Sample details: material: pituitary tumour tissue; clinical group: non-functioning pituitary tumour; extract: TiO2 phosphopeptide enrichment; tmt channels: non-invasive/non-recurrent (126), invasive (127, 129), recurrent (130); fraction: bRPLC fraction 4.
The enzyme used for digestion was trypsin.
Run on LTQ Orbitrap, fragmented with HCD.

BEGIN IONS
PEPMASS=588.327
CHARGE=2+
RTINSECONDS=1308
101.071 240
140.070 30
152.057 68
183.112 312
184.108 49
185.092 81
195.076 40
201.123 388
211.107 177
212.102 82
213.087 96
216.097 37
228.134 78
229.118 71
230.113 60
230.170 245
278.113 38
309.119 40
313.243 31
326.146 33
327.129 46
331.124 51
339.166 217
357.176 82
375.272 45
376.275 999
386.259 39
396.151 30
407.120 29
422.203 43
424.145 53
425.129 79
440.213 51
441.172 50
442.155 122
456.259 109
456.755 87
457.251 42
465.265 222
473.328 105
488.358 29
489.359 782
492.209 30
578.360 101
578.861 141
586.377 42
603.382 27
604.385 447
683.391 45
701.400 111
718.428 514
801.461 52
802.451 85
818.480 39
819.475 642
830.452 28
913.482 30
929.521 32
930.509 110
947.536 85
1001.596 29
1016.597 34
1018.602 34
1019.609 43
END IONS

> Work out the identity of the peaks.
- 376.28: y1 +K[+229.1629]
- 489.36: y2 +L
- 604.39: y3 +D
- 718.43: y4 +N
- 819.48: y5 +T
- 947.54: y6 +Q
- 229.12: b2 +EV
- 357.18: b3 +Q
- 586.38: y3-H2O
- 701.40: y4-NH3
- 801.46: y5-H2O
- 802.45: y5-NH3
- 929.52: y6-H2O
- 930.51: y6-NH3
- 465.27: y6-H2O++
- 211.11: b2-H2O
- 339.17: b3-H2O
- 440.21: b4-H2O
- 201.12: a2
- 212.10: int QT-H2O
- 216.10: int TN
- 228.13: int VQ
- 230.11: int QT
- 331.12: int TND
- 101.07: immonium Q
- 230.17: tag ion

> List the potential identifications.
EVQTNDLK[+229.1629] [0.99]